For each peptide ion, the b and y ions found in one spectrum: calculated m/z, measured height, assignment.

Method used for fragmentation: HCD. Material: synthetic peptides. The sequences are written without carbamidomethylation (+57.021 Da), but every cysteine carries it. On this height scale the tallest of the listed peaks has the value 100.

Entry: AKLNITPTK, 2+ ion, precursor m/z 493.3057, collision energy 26
147.11	10	y1
200.14	40	b2
248.16	3	y2
313.22	11	b3
345.21	31	y3
427.27	2	b4
446.26	20	y4
457.79	24	y8++
540.35	6	b5
559.34	8	y5
641.40	10	b6
673.39	44	y6
786.47	100	y7
839.50	5	b8

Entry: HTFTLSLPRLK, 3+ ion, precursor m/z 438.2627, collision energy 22
147.11	3	y1
239.11	6	b2
257.18	17	y4++
300.66	1	b5++
313.72	5	y5++
344.18	8	b6++
357.24	10	y6++
386.18	2	b3
413.78	2	y7++
416.30	1	y3
464.30	1	y8++
487.23	17	b4
513.35	100	y4
527.30	2	b9++
537.84	8	y9++
583.84	6	b10++
588.36	13	y10++
600.31	13	b5
626.43	9	y5
687.35	26	b6
713.47	22	y6
800.43	2	b7
826.55	2	y7

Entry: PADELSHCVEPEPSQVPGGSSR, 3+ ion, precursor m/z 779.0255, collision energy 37
169.10	6	b2
175.12	5	y1
262.15	1	y2
280.64	10	y6++
284.12	8	b3
349.18	1	y3
375.67	2	b7++
394.21	1	y8++
406.20	3	y4
413.17	7	b4
455.69	11	b8++
463.23	11	y5
486.25	3	y10++
505.22	3	b9++
560.28	100	y6
569.75	4	b10++
618.27	3	b11++
659.35	13	y7
682.79	1	b12++
750.34	9	b7
787.41	7	y8
874.44	10	y9
910.37	8	b8
971.49	29	y10
1009.44	6	b9
1100.53	2	y11
1138.48	15	b10
1197.59	8	y12
1235.54	1	b11
1326.63	1	y13
1364.58	6	b12
1425.70	1	y14
1585.73	1	y15

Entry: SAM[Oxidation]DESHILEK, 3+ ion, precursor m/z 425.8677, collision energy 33
147.11	100	y1
159.08	84	b2
276.16	44	y2
306.11	5	b3
320.19	12	y5++
363.71	28	y6++
387.64	4	b7++
389.24	64	y3
428.23	13	y7++
485.75	63	y8++
502.32	41	y4
559.26	77	y9++
594.78	12	y10++
639.38	21	y5
726.41	41	y6
855.46	21	y7
970.48	20	y8

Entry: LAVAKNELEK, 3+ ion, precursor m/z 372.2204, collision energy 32
147.11	63	y1
185.13	50	b2
276.16	30	y2
284.20	2	b3
355.23	1	b4
380.71	32	y6++
389.24	29	y3
416.23	67	y7++
465.77	26	y8++
501.28	20	y9++
518.28	20	y4
632.33	95	y5
726.41	6	b7
760.42	53	y6
831.46	100	y7
930.53	3	y8

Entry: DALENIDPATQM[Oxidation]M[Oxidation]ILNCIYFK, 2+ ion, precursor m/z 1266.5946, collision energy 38
147.11	41	y1
187.07	96	b2
294.18	70	y2
300.16	100	b3
429.20	24	b4
457.24	82	y3
543.24	23	b5
570.33	18	y4
656.33	19	b6
730.36	32	y5
844.40	53	y6
957.49	38	y7
1070.57	17	y8

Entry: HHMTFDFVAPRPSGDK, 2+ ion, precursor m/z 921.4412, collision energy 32
275.13	100	b2
406.17	10	b3
503.25	9	y5
507.21	2	b4
654.28	3	b5
756.40	15	y7
769.31	6	b6
784.38	4	y14++
827.44	19	y8
848.39	9	b15++
852.91	31	y15++
916.38	3	b7
926.51	7	y9
1015.45	5	b8
1073.57	33	y10
1086.48	4	b9
1188.60	16	y11
1335.67	13	y12
1436.69	37	b12
1436.72	37	y13
1523.72	3	b13
1567.76	53	y14
1704.82	4	y15

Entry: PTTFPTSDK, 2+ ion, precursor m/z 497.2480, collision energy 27
147.11	7	y1
199.11	44	b2
262.14	3	y2
274.14	1	y5++
300.16	10	b3
349.17	7	y3
447.22	8	b4
450.22	3	y4
547.27	72	y5
694.34	36	y6
795.39	100	y7
847.38	4	b8
896.44	76	y8

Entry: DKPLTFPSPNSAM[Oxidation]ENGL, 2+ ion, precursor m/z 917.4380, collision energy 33
132.10	11	y1
189.12	40	y2
244.13	66	b2
303.17	37	y3
341.18	14	b3
454.27	30	b4
555.31	38	b5
579.24	23	y5
592.80	15	b11++
702.38	100	b6
766.36	23	b14++
886.47	58	b8
948.41	64	y9
1097.56	23	b10
1132.49	46	y11
1255.63	25	b12

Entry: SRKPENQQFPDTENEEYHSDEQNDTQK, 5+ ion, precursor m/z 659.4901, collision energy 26
147.11	10	y1
244.14	9	b2
275.17	5	y2
323.50	5	b8+++
372.24	4	b3
376.22	13	y3
420.72	7	b7++
476.90	19	b12+++
484.75	62	b8++
491.25	12	y4
558.28	90	b9++
600.94	4	b15+++
601.26	16	y10++
605.29	21	y5
664.32	100	b11++
682.79	19	y11++
714.85	37	b12++
726.96	10	y18+++
733.35	7	y6
747.31	25	y12++
779.37	30	b13++
811.83	24	y13++
836.39	10	b14++
840.43	4	b7
854.37	8	b21+++
862.39	8	y7
868.85	97	y14++
933.37	14	y15++
977.42	7	y8
983.90	11	y16++
1064.45	11	y9
1089.94	6	y18++
1115.56	8	b9
1201.51	7	y10

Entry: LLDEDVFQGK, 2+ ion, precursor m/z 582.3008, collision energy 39
147.11	100	y1
204.13	51	y2
227.18	47	b2
332.19	39	y3
342.20	17	b3
479.26	68	y4
693.36	25	y6
822.40	19	y7
937.43	48	y8

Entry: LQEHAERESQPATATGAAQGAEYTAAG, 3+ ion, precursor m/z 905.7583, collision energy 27
147.08	12	y2
319.16	13	y4
604.79	18	b10++
688.83	33	b12++
739.36	51	b13++
774.87	17	b14++
825.40	31	b15++
889.43	76	b17++
924.95	91	b18++
988.97	89	b19++
1017.49	19	b20++
1053.00	90	b21++
1117.53	100	b22++
1199.06	33	b23++
1208.57	14	b10
1249.58	18	b24++

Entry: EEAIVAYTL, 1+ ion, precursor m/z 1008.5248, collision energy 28
233.15	14	y2
259.09	14	b2
330.13	100	b3
396.21	10	y3
443.21	87	b4
542.28	50	b5
566.32	8	y5
613.32	64	b6
776.38	24	b7
877.43	14	b8

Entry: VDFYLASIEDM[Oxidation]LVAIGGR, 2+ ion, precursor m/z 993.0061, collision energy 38
175.12	25	y1
215.10	46	b2
232.14	9	y2
289.16	100	y3
362.17	83	b3
402.25	37	y4
473.28	78	y5
525.23	10	b4
572.35	29	y6
638.32	5	b5
685.44	22	y7
709.36	4	b6
832.47	15	y8
947.50	10	y9
1076.54	27	y10
1189.62	11	y11
1276.66	24	y12
1347.69	20	y13
1460.78	7	y14